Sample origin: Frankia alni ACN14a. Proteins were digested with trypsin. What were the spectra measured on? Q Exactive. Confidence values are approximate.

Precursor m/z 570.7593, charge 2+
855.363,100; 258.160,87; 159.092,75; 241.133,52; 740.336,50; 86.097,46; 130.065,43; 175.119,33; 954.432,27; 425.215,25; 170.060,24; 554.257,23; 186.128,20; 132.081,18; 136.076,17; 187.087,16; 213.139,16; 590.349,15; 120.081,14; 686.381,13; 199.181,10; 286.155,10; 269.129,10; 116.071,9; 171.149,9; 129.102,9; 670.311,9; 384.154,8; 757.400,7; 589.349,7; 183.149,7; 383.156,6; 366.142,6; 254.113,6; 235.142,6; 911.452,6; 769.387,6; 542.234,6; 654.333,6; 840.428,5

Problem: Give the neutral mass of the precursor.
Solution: That works out to 1139.504 Da: (m/z − 1.00728) × 2.

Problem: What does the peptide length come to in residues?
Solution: Length: 8 residues.

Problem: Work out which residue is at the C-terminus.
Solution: Arginine, symbol R.

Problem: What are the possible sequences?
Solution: WVDWESYR
P(correct): 99%

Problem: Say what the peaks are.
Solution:
mz,ion
136.076,immonium Y
159.092,immonium W
175.119,y(1)
258.160,a(2)
286.155,b(2)
425.215,y(3)
554.257,y(4)
740.336,y(5)
855.363,y(6)
954.432,y(7)

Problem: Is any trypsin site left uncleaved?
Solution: Missed cleavages: none.